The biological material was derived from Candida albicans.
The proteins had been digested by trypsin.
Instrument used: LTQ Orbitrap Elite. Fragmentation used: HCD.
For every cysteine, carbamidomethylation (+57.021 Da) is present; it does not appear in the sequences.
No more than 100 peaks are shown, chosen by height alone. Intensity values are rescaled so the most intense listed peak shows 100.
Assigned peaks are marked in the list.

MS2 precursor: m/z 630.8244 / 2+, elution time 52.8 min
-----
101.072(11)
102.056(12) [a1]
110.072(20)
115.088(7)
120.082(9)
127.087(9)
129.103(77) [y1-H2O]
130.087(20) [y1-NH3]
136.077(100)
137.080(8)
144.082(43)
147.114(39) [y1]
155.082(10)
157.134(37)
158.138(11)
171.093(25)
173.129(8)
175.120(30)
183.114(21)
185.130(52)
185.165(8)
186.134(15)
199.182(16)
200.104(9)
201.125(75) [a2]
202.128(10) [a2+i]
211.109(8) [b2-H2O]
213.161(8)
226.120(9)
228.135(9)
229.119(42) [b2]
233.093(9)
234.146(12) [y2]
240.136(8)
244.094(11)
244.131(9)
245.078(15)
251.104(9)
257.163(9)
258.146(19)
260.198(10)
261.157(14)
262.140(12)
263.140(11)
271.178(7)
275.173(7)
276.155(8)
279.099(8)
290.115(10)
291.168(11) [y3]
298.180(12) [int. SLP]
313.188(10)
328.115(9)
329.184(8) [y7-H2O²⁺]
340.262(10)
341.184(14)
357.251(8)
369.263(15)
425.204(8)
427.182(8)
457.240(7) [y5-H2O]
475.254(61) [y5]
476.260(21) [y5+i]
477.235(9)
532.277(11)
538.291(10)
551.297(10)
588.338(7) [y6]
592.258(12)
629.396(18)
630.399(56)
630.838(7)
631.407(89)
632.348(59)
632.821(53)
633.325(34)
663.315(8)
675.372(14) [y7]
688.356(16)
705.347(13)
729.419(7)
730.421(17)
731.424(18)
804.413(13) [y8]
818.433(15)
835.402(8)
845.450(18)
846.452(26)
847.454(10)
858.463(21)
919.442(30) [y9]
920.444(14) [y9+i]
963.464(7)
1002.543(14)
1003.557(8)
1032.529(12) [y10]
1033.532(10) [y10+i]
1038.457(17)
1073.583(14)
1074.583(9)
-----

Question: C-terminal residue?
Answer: That is lysine (K).

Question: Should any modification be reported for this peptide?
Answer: None to report.

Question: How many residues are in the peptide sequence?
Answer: 12 residues long.

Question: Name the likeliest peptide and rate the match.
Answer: {"EVIDESLPSGSK": "very high"}

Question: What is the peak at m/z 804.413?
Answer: You are looking at y8 at m/z 804.413, which corresponds to the last 8 residues (ESLPSGSK), charge 1+.

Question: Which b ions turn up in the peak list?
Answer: b2.